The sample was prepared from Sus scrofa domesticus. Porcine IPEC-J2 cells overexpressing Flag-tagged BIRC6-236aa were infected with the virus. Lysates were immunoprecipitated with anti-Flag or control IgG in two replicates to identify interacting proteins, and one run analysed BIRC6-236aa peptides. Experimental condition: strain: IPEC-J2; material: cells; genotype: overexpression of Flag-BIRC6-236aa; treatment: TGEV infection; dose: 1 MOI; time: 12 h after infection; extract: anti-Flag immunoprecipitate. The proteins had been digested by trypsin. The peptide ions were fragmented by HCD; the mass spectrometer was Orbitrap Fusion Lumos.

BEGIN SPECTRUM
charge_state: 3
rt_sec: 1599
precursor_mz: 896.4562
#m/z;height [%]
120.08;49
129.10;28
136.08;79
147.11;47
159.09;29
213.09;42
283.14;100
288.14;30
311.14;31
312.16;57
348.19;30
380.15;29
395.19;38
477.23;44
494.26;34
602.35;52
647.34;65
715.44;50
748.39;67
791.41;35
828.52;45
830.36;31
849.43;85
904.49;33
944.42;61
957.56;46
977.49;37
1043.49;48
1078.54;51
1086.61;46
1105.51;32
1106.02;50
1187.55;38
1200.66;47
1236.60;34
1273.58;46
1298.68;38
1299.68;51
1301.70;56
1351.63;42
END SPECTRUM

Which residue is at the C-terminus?
Lysine, symbol K.

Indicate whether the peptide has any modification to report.
None to report.

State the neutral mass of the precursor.
A neutral mass of 2686.347 Da follows from (m/z − 1.00728) × 3.

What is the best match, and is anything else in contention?
LEDKDDLDVTELTNEELLDQLVK
Chance of being right: 99%

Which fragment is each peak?
y1: 147.11
y5: 602.35
y6: 715.44
y7: 828.52
y8: 957.56
y9: 1086.61
y10: 1200.66
y11: 1301.70
b8: 944.42
b9: 1043.49
b11: 1273.58
y1-H2O: 129.10